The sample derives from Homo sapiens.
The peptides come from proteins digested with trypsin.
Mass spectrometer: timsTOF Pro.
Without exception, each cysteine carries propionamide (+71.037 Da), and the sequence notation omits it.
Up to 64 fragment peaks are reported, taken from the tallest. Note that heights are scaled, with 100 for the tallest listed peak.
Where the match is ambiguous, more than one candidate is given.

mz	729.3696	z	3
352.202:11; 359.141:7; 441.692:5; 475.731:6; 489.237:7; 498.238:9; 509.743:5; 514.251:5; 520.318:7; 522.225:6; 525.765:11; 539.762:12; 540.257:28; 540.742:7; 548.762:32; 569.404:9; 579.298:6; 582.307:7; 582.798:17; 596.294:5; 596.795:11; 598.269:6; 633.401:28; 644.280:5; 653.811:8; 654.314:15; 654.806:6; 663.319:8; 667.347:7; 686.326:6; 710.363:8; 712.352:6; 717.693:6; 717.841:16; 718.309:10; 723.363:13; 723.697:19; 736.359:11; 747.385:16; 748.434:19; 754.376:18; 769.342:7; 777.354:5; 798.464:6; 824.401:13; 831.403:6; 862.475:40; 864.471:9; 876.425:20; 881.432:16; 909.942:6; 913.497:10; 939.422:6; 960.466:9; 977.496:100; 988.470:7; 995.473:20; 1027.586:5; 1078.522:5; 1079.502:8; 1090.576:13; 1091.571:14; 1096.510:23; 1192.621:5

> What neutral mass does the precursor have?
2185.087 Da, obtained as 3 × (m/z − 1.00728).

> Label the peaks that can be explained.
* 520.32 = y4
* 633.40 = y5 +I
* 748.43 = y6 +D
* 862.48 = y7 +N
* 977.50 = y8 +D
* 1090.58 = y9 +L
* 352.20 = b3 +ITH
* 710.36 = b6 +PNF
* 824.40 = b7 +N
* 881.43 = b8 +G
* 995.47 = b9 +N
* 498.24 = b9++
* 1096.51 = b10 +T
* 548.76 = b10++
* 777.35 = b14++
* 569.40 = y5-CH4SO
* 913.50 = y8-CH4SO
* 960.47 = y8-NH3
* 489.24 = b9-H2O++
* 1078.52 = b10-H2O
* 1079.50 = b10-NH3
* 539.76 = b10-H2O++
* 540.26 = b10-NH3++
* 596.29 = b11-H2O++
* 596.80 = b11-NH3++
* 653.81 = b12-H2O++
* 654.31 = b12-NH3++
* 723.36 = prec-H2O+++
* 723.70 = prec-NH3+++
* 644.28 = int PNFNGN
* 1091.57 = y9 13C

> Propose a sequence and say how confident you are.
1. ITHPNFNGNTLDNDIM(ox)LIK (0.99)